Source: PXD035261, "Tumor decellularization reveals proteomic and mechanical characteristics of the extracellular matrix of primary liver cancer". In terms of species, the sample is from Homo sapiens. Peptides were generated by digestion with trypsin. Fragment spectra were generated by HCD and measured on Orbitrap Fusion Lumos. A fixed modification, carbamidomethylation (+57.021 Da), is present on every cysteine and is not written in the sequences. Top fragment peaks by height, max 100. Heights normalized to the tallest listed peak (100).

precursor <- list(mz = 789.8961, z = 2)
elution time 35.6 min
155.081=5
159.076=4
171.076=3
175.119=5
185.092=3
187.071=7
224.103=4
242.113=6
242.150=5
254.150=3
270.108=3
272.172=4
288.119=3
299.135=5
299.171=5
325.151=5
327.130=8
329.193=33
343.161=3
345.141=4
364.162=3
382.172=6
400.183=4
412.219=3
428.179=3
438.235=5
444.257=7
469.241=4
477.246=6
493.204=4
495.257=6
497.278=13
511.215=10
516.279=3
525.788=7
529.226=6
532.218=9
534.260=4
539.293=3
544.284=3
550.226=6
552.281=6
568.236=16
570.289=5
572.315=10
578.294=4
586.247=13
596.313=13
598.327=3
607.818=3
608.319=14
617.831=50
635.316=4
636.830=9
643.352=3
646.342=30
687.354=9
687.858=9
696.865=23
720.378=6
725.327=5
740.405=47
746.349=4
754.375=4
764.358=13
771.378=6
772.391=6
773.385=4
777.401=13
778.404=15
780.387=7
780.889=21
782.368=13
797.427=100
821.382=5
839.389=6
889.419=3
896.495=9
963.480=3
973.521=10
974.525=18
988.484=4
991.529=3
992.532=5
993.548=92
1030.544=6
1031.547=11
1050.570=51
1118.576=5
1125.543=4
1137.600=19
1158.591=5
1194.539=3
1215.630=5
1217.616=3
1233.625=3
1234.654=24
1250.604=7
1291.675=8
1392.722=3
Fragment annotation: none
ID: none found
Precursor neutral mass: 1577.778 Da